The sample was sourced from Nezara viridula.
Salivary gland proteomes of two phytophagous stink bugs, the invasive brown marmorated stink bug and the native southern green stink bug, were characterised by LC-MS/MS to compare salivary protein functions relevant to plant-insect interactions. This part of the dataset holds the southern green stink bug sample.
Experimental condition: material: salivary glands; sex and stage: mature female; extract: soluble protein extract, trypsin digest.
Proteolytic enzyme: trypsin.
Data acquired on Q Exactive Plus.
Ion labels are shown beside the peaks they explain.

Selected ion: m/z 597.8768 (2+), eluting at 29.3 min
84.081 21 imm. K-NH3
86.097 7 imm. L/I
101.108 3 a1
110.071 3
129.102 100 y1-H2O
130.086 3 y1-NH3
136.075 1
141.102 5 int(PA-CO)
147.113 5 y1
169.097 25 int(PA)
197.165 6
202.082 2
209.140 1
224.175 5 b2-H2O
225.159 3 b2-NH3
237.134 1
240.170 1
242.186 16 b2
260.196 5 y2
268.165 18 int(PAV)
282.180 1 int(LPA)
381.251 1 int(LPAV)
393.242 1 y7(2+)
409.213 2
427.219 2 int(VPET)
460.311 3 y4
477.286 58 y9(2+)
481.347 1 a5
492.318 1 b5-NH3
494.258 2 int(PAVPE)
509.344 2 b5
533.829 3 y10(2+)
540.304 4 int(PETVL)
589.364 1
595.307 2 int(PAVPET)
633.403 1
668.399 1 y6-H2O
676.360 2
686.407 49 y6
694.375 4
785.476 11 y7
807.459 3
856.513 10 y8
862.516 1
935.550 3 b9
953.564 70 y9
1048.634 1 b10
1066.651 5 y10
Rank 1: KLPAVPETVLK
Certainty: 0.99
Modified residues: none; Elemental formula: C56H99N13O15; Calculated mass: 1193.7384 Da; Bonds covered: 8 of 10; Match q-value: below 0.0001; Protein: Large ribosomal subunit protein uL30 (NEZAVI_LOCUS8532, A0A9P0HBI2); Position in protein: 33-43; Measured neutral mass: 1193.739 Da; Order not shown by the fragments: P6-E7, T8-V9